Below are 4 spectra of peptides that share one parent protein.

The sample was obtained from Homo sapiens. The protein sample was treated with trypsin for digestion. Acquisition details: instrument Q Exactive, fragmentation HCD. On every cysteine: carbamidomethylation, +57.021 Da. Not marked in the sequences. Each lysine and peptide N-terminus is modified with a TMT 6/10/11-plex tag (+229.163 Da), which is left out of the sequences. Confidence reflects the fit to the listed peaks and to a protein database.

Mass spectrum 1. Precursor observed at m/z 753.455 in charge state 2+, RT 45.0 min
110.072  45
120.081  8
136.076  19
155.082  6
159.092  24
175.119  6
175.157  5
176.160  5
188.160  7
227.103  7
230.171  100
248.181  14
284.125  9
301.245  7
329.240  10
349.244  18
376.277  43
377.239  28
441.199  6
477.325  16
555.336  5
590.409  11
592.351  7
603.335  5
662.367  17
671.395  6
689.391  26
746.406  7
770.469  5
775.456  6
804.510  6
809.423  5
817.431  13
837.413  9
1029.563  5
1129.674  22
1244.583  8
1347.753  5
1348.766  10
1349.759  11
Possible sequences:
#1 FPEVDVLTK: 0.99
Fragment assignments: 230.17 = cleaved tag; 376.28 = y1; 377.24 = b1; 1129.67 = y8; 349.24 = a1; 477.33 = y2; 817.43 = b5; 590.41 = y3; 120.08 = immonium F; 441.20 = internal PEVD; 804.51 = y5; 603.34 = b3

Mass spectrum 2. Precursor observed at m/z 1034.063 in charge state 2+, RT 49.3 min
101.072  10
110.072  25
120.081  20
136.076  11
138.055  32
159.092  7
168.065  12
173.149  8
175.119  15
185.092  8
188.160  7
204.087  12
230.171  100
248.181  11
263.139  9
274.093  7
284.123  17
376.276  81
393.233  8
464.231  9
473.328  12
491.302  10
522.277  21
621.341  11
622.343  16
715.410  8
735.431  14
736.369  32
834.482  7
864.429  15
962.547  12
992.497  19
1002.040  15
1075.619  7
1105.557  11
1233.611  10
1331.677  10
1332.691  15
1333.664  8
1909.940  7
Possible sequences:
#1 YEVDQQIQVLMDK: 0.99
Fragment assignments: 230.17 = cleaved tag; 376.28 = y1; 736.37 = b4; 522.28 = b2; 992.50 = b6; 622.34 = y3; 1332.69 = b9; 864.43 = b5; 735.43 = y4; 962.55 = y6; 621.34 = b3; 136.08 = immonium Y; 1105.56 = b7; 1233.61 = b8; 491.30 = y2; 101.07 = immonium Q; 393.23 = b1; 834.48 = y5; 1075.62 = y7

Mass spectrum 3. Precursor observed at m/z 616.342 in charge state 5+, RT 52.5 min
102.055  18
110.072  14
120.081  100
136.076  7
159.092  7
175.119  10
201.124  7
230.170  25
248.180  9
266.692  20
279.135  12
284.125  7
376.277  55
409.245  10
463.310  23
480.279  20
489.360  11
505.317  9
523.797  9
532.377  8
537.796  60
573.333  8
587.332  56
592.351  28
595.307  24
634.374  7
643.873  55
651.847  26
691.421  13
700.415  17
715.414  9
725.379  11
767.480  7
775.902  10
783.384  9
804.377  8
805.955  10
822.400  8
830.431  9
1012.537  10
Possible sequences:
#1 DKDQEVLLQTFLDDASPGDKR: 0.99
Fragment assignments: 120.08 = immonium F; 537.80 = b5 2+; 587.33 = b6 2+; 643.87 = b7 2+; 651.85 = y10 2+; 230.17 = cleaved tag; 595.31 = y9 2+; 266.69 = y2 2+; 480.28 = y7 2+; 102.06 = immonium E; 700.42 = b8 2+; 725.38 = y11 2+; 409.25 = b3 2+; 775.90 = y12 2+; 175.12 = y1; 805.96 = b10-H2O 2+; 532.38 = y2

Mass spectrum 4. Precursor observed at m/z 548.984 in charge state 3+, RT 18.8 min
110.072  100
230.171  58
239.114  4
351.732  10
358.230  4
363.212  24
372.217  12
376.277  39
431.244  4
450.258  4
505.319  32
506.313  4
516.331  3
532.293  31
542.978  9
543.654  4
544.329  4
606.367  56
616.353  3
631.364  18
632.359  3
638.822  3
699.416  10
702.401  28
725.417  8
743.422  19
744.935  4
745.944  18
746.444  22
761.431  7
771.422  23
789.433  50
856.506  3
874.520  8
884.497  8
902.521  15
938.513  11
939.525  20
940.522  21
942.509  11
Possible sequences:
#1 SNTVASLHTEK: 0.99
Fragment assignments: 110.07 = immonium H; 230.17 = cleaved tag; 606.37 = y3; 789.43 = b6; 376.28 = y1; 505.32 = y2; 532.29 = b3; 702.40 = b5; 363.21 = y4-H2O 2+; 771.42 = b6-H2O; 743.42 = y4; 631.36 = b4; 902.52 = b7; 372.22 = y4 2+; 542.98 = parent-H2O 3+; 884.50 = b7-H2O; 874.52 = a7; 725.42 = y4-H2O; 761.43 = a6; 431.24 = b2; 239.11 = internal HT; 856.51 = y5

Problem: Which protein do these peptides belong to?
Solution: Apolipoprotein B-100 (APOB, P04114).